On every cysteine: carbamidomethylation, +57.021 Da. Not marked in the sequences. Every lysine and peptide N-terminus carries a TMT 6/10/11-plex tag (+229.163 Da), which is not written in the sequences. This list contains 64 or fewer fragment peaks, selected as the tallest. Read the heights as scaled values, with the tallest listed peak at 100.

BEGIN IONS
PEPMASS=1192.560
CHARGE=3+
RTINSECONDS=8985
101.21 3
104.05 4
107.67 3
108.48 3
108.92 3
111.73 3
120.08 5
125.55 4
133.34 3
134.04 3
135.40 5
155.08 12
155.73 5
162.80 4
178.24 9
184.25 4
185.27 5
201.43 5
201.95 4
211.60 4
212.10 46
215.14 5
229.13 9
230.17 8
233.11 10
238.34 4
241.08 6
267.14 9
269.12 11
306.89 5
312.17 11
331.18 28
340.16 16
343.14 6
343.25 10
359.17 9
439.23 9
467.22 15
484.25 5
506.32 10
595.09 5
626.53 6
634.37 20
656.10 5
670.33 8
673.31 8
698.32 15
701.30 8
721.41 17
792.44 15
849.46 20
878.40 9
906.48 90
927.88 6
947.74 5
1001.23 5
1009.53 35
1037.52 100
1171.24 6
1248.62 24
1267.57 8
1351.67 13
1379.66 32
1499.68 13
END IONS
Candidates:
  LYQSAGGMPGGMPGGFPGGGAPPSGGASSGPTIEEVD (probable, 90%)
Modified residues: only the fixed ones; Bond coverage: 13 of 36; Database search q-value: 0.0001
What each peak is: 104.05 (Imm-M), 120.08 (Imm-F), 134.04 (y(1)), 155.08 (internal PG), 212.10 (internal PGG), 215.14 (internal TI), 230.17 (tag ion), 233.11 (y(2)), 269.12 (internal PGGG), 340.16 (internal PGGGA), 343.14 (internal GGMP), 343.25 (b(1)), 359.17 (internal PGGF), 467.22 (internal PPSGGA), 506.32 (b(2)), 634.37 (b(3)), 721.41 (b(4)), 792.44 (b(5)), 849.46 (b(6)), 906.48 (b(7)), 1009.53 (a(8)), 1037.52 (b(8)), 1248.62 (b(11)), 1351.67 (a(12)), 1379.66 (b(12)), 1499.68 (y(16))

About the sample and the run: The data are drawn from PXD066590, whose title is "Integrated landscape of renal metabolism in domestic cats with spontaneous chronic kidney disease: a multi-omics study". The analysed material came from Felis catus. Experimental condition: material: kidney cortex. The proteins underwent trypsin digestion. For these measurements the instrument was Orbitrap Fusion Lumos.